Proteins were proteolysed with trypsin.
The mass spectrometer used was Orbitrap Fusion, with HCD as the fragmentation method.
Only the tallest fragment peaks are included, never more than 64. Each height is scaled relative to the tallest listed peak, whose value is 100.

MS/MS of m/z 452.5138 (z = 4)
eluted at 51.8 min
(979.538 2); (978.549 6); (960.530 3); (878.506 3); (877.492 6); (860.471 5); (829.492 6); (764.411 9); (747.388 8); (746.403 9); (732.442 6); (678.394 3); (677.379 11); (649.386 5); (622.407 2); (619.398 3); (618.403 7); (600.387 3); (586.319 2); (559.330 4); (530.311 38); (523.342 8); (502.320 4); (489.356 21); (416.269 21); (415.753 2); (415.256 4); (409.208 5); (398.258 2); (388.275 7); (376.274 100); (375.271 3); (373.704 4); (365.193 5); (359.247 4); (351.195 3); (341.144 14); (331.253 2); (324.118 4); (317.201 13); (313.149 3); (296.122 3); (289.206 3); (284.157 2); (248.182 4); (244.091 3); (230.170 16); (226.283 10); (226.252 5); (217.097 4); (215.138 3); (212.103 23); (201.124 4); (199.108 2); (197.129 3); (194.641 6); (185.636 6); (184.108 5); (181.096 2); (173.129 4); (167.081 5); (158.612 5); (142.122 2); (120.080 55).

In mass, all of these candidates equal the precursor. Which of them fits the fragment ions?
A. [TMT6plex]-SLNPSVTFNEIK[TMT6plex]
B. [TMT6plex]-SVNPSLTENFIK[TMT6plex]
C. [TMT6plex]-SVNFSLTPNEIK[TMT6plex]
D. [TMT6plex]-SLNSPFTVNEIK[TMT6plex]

Answer: C
The matched b and y ions number 5 for A, 5 for B, 12 for C and 5 for D.

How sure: 99%
Matched peaks: 120.080 imm(F) | 173.129 internal-SL-28 | 181.096 internal-TP-18 | 184.108 internal-PN-28 | 197.129 internal-LT-18 | 199.108 internal-TP | 201.124 internal-SL | 212.103 internal-PN | 215.138 internal-LT | 230.170 tag ion | 244.091 internal-NE | 289.206 a_1 | 313.149 internal-TPN | 317.201 b_1 | 341.144 internal-PNE | 359.247 y_1-17 | 376.274 y_1 | 388.275 a_2 | 398.258 b_2-18 | 416.269 b_2 | 489.356 y_2 | 502.320 a_3 | 530.311 b_3 | 600.387 y_3-18 | 618.403 y_3 | 649.386 a_4 | 677.379 b_4 | 732.442 y_4 | 746.403 b_5-18 | 747.388 b_5-17 | 764.411 b_5 | 829.492 y_5 | 860.471 b_6-17 | 877.492 b_6 | 960.530 b_7-18 | 978.549 b_7